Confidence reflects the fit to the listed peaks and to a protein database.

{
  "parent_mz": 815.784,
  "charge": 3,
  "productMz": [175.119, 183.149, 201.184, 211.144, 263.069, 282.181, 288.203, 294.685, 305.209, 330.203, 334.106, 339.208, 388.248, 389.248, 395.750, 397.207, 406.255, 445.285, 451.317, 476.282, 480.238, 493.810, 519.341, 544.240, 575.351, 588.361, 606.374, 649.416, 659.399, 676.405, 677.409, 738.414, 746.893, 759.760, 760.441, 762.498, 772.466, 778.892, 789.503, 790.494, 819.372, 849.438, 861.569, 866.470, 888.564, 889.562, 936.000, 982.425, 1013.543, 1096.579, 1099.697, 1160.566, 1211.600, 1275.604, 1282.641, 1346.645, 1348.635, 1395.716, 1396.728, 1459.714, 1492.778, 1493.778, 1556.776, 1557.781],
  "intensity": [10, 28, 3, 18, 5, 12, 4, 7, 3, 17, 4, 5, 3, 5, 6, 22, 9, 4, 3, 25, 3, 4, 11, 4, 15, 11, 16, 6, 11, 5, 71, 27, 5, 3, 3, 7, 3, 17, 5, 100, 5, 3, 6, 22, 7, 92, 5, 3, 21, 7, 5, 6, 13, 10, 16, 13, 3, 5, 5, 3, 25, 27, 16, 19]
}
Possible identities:
  (itraq8)-TISALVPLAN(deam)M(ox)FQYVSTLR [very high]
PTMs: an iTRAQ 8-plex tag on the N-terminus, deamidation on N10 and oxidation on M11; Formula: C104[13C]7H181N26[15N]O32S; Calculated mass: 2444.3292 Da; Backbone bonds with an ion: 18 of 18; Protein: Elongation factor G, mitochondrial (PHATRDRAFT_11189, B7FVU7); Organism: Phaeodactylum tricornutum; Observed mass: 2444.330 Da; Residues whose order the peaks leave open: none
Peaks accounted for: [(175.119, "y1"), (183.149, "internal-PL-CO"), (211.144, "internal-PL"), (263.069, "internal-N(deam)M(ox)"), (282.181, "internal-PLA"), (288.203, "y2"), (305.209, "intact tag"), (334.106, "internal-AN(deam)M(ox)"), (389.248, "y3"), (397.207, "internal-PLAN(deam)"), (406.255, "b1"), (476.282, "y4"), (519.341, "b2"), (544.240, "internal-PLAN(deam)M(ox)"), (575.351, "y5"), (588.361, "b3-H2O"), (606.374, "b3"), (649.416, "a4"), (659.399, "b4-H2O"), (677.409, "b4"), (738.414, "y6"), (746.893, "y13-CH4SO^2+"), (762.498, "a5"), (778.892, "y13^2+"), (790.494, "b5"), (849.438, "y7-NH3"), (861.569, "a6"), (866.470, "y7"), (889.562, "b6"), (1013.543, "y8"), (1096.579, "y9-CH4SO"), (1099.697, "b8"), (1160.566, "y9"), (1211.600, "y10-CH4SO"), (1275.604, "y10"), (1282.641, "y11-CH4SO"), (1346.645, "y11"), (1395.716, "y12-CH4SO"), (1396.728, "y12-CH4SO 13C"), (1459.714, "y12"), (1492.778, "y13-CH4SO"), (1493.778, "y13-CH4SO 13C"), (1556.776, "y13"), (1557.781, "y13 13C")]

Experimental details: The sample derives from Phaeodactylum tricornutum. Recorded for this sample: material: cells. Protease for the digest: trypsin. Acquisition was done on LTQ Orbitrap Velos.